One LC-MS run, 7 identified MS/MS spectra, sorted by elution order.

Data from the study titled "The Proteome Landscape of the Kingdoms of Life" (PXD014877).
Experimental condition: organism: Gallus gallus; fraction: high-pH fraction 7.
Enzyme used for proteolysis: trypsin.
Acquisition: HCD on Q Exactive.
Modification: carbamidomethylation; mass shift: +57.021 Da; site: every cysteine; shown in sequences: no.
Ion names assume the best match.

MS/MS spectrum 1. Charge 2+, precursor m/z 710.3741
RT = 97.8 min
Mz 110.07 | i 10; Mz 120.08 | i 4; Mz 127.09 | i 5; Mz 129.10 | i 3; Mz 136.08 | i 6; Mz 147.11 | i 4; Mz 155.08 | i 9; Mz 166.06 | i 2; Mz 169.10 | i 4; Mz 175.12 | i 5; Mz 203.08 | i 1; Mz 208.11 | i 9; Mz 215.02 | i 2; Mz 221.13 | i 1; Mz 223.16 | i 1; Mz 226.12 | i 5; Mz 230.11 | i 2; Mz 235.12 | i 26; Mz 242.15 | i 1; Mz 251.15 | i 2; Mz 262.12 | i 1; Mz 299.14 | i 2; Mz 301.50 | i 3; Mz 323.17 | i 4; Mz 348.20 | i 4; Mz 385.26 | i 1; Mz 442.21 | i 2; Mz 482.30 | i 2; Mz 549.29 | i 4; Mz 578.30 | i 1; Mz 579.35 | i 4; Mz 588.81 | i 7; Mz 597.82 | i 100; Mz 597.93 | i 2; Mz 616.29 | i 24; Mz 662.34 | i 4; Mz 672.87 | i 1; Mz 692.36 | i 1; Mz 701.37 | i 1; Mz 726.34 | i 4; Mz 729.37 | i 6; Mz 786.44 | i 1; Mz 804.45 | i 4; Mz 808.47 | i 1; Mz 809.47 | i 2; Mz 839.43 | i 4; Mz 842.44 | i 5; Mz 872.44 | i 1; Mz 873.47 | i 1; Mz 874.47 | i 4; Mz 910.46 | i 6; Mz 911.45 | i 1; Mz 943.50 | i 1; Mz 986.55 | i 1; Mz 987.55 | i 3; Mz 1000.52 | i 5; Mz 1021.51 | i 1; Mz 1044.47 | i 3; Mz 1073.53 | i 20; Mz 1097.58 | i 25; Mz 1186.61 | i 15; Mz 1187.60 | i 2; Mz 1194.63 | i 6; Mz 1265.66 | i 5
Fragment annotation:
175.12,y1
616.29,y5
729.37,y6
842.44,y7
943.50,y8
1000.52,y9
1097.58,y10
549.29,y10^2
1194.63,y11
597.82,y11^2
1265.66,y12
155.08,b2
226.12,b3
323.17,b4
578.30,b7
804.45,b9
588.81,y11-18^2
208.11,b3-18
786.44,b9-18
127.09,a2
701.37,parent-18^2
169.10,int(PA)
482.30,int(PGTLL)
579.35,int(PPGTLL)
Rank 1: GPAPPGTLLPPCSR
Estimated probability: 99%
Formula: C62H102N18O18S

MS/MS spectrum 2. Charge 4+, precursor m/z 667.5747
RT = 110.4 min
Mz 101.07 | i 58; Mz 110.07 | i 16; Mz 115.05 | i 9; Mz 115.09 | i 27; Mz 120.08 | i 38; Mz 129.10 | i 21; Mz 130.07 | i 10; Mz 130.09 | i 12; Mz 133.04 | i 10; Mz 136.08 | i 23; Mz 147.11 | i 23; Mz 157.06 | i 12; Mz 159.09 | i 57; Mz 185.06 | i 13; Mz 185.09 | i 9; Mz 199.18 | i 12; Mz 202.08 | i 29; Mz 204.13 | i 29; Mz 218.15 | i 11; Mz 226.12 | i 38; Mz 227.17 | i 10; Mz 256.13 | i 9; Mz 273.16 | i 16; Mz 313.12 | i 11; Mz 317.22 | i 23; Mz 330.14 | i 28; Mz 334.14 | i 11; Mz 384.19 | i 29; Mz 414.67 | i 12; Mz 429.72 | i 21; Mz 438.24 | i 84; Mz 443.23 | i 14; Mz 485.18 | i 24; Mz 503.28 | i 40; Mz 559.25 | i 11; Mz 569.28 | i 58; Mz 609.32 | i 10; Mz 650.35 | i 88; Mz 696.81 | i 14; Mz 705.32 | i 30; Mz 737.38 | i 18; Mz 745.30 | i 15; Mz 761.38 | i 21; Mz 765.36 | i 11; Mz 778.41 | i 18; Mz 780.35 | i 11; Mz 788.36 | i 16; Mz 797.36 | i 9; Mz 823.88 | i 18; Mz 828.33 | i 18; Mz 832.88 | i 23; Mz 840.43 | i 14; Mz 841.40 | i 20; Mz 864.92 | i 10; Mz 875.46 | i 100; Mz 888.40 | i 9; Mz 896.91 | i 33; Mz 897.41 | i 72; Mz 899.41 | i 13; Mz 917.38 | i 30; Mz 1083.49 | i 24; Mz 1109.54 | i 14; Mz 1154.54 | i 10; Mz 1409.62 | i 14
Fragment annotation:
147.11,y1
204.13,y2
317.22,y3
503.28,y5
650.35,y6
778.41,y7
875.46,y8
438.24,y8^2
202.08,b2
330.14,b3
443.23,b4
705.32,b13^2
797.36,b15^2
832.88,b16^2
896.91,b17^2
129.10,y1-18
130.09,y1-17
761.38,y7-17
429.72,y8-17^2
185.06,b2-17
313.12,b3-17
696.81,b13-17^2
788.36,b15-18^2
823.88,b16-18^2
888.40,b17-17^2
115.05,int(GG)
185.09,int(PS)
226.12,int(QP)
256.13,int(PSA)
334.14,int(FGE)
384.19,int(PSAQ)
559.25,int(PQFGE)
101.07,immonium Q
110.07,immonium H
120.08,immonium F
Rank 1: SNQLFNGHGGHLM[+15.9949]PSAQPQFGELGK
Estimated probability: 99%
Formula: C116H175N35O36S
Probable second peptide in the scan: HAM[+15.9949]EPYTAWCQDLYAK [z=3] - y2 218.15, b4 485.18, y5 609.32, y6 737.38, b6 745.30, y7 897.41, b8 917.38, y8 1083.49

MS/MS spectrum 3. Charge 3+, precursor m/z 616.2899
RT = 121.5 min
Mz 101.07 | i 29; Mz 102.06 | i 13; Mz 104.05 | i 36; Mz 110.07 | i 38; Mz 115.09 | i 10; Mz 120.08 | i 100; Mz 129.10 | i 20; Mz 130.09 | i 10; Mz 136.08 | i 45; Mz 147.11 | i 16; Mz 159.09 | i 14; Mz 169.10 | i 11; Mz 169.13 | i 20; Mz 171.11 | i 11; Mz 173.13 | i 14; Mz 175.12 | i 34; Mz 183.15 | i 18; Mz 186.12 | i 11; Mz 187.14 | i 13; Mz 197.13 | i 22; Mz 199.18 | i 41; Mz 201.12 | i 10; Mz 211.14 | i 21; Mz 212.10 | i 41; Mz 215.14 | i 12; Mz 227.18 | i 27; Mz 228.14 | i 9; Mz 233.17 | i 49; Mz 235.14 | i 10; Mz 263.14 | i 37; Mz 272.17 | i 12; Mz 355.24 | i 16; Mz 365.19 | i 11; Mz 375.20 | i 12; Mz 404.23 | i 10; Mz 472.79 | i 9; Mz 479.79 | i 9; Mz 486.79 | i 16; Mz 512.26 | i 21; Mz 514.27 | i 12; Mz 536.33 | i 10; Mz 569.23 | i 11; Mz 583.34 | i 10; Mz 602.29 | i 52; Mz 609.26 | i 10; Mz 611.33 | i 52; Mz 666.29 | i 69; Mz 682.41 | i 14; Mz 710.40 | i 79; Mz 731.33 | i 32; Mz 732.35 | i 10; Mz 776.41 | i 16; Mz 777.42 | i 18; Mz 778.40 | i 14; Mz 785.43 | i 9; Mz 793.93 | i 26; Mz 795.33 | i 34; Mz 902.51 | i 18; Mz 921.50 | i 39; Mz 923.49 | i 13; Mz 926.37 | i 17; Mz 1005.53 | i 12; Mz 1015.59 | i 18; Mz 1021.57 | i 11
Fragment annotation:
175.12,y1
375.20,y3
609.26,y5
666.29,y6
795.33,y7
926.37,y8
569.23,y10^2
228.14,b3
365.19,b4
512.26,b5
611.33,b6
710.40,b7
404.23,b8^2
921.50,b9
602.29,y6-64
731.33,y7-64
583.34,a6
682.41,a7
102.06,immonium E
104.05,immonium M
110.07,immonium H
120.08,immonium F
Rank 1: GGLHFVVPNMEGSM[+15.9949]AER
Estimated probability: 99%
Formula: C78H123N23O25S2

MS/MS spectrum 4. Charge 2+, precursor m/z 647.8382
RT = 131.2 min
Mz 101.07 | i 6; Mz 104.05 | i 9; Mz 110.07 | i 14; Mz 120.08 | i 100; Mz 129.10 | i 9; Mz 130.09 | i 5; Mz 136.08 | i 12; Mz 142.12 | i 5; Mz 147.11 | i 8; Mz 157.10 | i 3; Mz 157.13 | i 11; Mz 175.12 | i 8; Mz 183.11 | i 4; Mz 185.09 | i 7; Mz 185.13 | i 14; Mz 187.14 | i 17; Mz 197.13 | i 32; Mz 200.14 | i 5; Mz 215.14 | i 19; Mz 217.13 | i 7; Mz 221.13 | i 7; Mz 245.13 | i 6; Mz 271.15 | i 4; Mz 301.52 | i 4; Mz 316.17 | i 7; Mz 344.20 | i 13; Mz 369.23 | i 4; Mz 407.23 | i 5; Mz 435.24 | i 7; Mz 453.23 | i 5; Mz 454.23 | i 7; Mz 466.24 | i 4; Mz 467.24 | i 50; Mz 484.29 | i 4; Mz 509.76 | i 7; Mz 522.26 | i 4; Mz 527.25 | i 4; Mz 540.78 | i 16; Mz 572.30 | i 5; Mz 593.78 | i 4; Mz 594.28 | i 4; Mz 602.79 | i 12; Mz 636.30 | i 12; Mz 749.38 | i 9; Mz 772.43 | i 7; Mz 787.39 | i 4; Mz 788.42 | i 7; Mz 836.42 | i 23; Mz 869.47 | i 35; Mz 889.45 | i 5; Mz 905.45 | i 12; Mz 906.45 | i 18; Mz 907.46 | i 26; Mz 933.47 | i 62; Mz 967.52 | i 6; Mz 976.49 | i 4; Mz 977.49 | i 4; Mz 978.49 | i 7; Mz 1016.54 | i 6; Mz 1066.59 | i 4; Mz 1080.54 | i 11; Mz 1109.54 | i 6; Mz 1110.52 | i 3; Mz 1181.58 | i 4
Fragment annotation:
147.11,y1
407.23,y3
522.26,y4
636.30,y5
749.38,y6
836.42,y7
933.47,y8
467.24,y8^2
1080.54,y9
540.78,y9^2
1181.58,y10
215.14,b2
129.10,y1-18
130.09,y1-17
572.30,y5-64
869.47,y8-64
435.24,y8-64^2
1016.54,y9-64
197.13,b2-18
344.20,b3-18
187.14,a2
157.10,int(PS-28)
185.09,int(PS)
217.13,int(FP-28)
245.13,int(FP)
527.25,int(PSIND)
104.05,immonium M
120.08,immonium F
Rank 1: ITFPSINDM[+15.9949]IK
Estimated probability: 99%
Formula: C58H95N13O18S
Probable second peptide in the scan: ALMAPNLDSFGR [z=2] - y1 175.12, b2 185.13, b3 316.17, y4 466.24, y8 905.45, y9 976.49

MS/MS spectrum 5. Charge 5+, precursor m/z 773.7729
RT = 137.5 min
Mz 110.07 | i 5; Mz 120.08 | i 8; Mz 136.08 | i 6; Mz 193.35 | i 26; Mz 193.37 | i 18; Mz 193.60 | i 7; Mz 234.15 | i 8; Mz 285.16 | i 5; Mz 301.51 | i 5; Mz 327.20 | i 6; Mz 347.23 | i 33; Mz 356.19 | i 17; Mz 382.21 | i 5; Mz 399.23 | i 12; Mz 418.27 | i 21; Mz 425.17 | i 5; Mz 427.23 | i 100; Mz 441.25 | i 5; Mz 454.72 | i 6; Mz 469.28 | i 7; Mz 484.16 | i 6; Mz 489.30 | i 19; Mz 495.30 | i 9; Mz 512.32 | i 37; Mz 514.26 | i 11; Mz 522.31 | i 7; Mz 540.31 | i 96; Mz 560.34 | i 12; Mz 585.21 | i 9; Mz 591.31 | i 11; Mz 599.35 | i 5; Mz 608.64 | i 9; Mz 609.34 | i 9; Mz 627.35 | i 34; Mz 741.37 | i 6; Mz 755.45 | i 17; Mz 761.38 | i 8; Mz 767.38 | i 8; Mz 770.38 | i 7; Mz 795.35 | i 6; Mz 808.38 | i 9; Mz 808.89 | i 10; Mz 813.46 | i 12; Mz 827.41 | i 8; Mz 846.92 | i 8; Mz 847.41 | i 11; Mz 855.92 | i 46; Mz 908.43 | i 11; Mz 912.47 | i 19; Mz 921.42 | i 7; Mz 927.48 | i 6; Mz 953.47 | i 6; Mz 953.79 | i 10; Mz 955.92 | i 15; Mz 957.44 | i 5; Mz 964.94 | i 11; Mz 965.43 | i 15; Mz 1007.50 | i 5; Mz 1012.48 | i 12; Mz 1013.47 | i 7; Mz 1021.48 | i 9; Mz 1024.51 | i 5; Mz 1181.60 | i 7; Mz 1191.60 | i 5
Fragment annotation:
761.38,y6
741.37,y12^2
827.41,y14^2
855.92,y15^2
912.47,y16^2
608.64,y16^3
953.47,y27^3
484.16,b4
585.21,b5
795.35,b7
908.43,b8
454.72,b8^2
1007.50,b9
808.38,b16^2
921.42,b18^2
964.94,b19^2
1021.48,b20^2
846.92,y15-18^2
847.41,y15-17^2
955.92,b19-18^2
1012.48,b20-18^2
770.38,parent-17^5
285.16,int(VNA)
327.20,int(LVN)
110.07,immonium H
136.08,immonium Y
965.43,b19^2 iso1
Rank 1: GCHETPLLVNAGGHGDPESLLGTANHVQELGTHQYR
Estimated probability: 90%
Formula: C164H254N52O55S

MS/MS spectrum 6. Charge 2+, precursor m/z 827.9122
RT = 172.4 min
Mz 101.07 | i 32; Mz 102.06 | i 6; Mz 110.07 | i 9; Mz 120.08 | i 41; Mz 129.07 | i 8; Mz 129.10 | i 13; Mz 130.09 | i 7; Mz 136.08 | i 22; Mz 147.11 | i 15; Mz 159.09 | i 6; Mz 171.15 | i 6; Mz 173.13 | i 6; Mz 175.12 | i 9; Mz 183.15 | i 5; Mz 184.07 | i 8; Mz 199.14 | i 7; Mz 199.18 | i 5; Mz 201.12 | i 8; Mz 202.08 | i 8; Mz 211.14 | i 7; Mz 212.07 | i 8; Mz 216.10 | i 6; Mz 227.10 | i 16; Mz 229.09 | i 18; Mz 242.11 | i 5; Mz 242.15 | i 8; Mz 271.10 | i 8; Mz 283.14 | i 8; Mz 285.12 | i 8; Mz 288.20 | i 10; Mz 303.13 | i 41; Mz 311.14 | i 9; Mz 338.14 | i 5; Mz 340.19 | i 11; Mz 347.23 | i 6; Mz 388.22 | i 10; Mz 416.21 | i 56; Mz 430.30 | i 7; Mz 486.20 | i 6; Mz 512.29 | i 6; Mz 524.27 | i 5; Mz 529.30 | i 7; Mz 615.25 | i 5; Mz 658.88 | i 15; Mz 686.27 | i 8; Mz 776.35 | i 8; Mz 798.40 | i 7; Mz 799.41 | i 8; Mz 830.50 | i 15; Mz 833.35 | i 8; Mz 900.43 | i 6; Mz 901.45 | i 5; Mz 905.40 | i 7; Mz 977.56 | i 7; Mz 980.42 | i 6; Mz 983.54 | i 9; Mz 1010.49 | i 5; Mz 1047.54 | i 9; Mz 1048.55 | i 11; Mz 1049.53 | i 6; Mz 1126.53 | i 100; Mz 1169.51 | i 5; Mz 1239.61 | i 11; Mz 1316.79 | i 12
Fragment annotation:
147.11,y1
512.29,y4
900.43,y7
1126.53,y9
1239.61,y10
303.13,b3
416.21,b4
529.30,b5
129.10,y1-18
130.09,y1-17
285.12,b3-18
388.22,a4
340.19,int(IPE)
486.20,int(PEMQ)
615.25,int(PEMQE)
101.07,immonium Q
102.06,immonium E
120.08,immonium F
Rank 1: SSQLIPEMQEAFFK
Estimated probability: 90%
Formula: C75H115N17O23S

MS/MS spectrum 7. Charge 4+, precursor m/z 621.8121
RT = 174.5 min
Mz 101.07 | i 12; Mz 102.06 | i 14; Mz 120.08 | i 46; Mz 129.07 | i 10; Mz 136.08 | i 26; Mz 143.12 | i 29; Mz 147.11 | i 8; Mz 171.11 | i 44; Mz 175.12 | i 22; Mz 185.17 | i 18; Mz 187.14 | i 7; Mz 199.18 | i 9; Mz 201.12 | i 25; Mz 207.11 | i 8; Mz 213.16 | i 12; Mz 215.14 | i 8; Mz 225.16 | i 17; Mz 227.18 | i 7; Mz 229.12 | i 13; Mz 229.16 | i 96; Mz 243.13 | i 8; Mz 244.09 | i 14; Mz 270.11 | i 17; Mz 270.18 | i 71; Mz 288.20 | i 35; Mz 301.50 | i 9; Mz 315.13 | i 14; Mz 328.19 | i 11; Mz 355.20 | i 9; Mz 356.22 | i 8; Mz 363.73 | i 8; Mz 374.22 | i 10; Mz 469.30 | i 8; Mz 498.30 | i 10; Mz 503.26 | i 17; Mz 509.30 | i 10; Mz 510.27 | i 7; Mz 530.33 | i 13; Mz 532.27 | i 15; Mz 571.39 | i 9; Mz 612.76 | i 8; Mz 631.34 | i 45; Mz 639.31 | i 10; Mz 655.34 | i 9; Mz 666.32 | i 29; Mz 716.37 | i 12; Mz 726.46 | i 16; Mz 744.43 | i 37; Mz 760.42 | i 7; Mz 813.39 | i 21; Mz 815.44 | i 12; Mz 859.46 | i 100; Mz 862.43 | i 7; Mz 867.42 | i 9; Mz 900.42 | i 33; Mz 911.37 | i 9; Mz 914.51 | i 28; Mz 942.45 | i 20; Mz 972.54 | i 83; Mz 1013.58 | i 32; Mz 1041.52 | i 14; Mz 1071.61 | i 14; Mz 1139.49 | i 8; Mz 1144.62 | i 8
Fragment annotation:
175.12,y1
374.22,y3
503.26,y4
666.32,y5
813.39,y6
900.42,y7
129.07,b2
244.09,b3
315.13,b4
655.34,b8
101.07,a2
270.18,int(GVL)
102.06,immonium E
120.08,immonium F
136.08,immonium Y
Rank 1: GADAIAGVLLESSGETLSFYEAQR
Estimated probability: 90%
Formula: C108H170N28O39